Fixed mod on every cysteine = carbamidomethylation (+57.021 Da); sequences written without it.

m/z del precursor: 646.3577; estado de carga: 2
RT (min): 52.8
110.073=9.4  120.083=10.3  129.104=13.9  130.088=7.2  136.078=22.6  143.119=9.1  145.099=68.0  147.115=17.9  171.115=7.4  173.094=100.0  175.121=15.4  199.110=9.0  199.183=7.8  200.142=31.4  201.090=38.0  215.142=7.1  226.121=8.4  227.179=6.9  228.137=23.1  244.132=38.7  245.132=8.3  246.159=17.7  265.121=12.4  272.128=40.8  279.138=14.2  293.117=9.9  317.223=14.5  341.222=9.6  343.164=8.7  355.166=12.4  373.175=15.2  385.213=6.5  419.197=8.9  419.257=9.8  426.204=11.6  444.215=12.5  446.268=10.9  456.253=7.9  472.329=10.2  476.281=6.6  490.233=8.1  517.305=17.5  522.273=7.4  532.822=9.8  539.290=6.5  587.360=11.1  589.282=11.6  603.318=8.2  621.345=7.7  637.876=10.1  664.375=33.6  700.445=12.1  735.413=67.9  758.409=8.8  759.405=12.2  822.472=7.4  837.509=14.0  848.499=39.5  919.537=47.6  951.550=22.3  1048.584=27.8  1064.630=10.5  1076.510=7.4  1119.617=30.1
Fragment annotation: 147.115 y1 +K, 317.223 y3 +AV, 446.268 y4 +E, 517.305 y5 +A, 664.375 y6 +F, 735.413 y7 +A, 848.499 y8 +L, 919.537 y9 +A, 1048.584 y10 +E, 1119.617 y11 +A, 173.094 b2 +TA, 244.132 b3 +A, 373.175 b4 +E, 444.215 b5 +A, 129.104 y1-H2O, 130.088 y1-NH3, 226.121 b3-H2O, 355.166 b4-H2O, 426.204 b5-H2O, 539.290 b6-H2O, 145.099 a2, 143.119 internal-AV-CO, 171.115 internal-AV, 201.090 internal-AE, 272.128 internal-AAE, 343.164 internal-AAEA, 385.213 internal-AEAL, 419.197 internal-AFAE, 120.083 Imm-F
Hits:
#1 TAAEALAFAEAVK 99%
Elemental formula: C58H94N14O19
Calculated monoisotopic mass: 1290.6820 Da
Precursor mass error: +14.6 ppm
Intensity explained: 64%
Bonds covered: 10 of 12
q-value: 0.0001
From protein: Triosephosphate isomerase (tpiA, A0AAW9K5N2)
Protein positions: 15-27
Protein's organism: Carnobacterium maltaromaticum
Observed mass: 1290.701 Da
Stretches of unproven order: T1-A2, A11-V12

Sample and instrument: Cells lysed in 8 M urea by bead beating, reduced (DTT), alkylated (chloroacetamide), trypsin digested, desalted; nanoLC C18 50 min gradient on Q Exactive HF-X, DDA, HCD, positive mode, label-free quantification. Recorded for this sample: material: bacterial cells; medium: meat simulation medium; time: exponential growth phase. The protease used was trypsin. Mass spectrometer: Q Exactive HF-X. Fragmentation method: HCD.